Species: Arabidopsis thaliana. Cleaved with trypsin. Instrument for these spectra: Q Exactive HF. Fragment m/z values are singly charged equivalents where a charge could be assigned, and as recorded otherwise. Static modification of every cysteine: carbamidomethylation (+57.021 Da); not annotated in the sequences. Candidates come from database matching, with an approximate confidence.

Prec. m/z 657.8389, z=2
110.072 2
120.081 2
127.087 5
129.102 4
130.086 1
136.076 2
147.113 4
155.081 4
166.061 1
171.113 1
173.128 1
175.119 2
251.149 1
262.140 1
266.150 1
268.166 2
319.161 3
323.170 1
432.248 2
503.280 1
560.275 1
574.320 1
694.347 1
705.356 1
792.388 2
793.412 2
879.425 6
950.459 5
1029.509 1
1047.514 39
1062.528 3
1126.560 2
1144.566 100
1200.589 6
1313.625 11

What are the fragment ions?
147.113: y1; 262.140: y2; 319.161: y3; 432.248: y4; 503.280: y5; 574.320: y6; 705.356: y7; 792.388: y8; 879.425: y9; 950.459: y10; 1047.514: y11; 1144.566: y12; 171.113: b2; 268.166: b3; 129.102: y1-18; 130.086: y1-17; 1029.509: y11-18; 1126.560: y12-18; 127.087: internal GP-28; 155.081: internal GP; 266.150: internal PPA; 323.170: internal GPPA

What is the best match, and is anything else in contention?
LGPPASSMAALGDK
Match confidence: high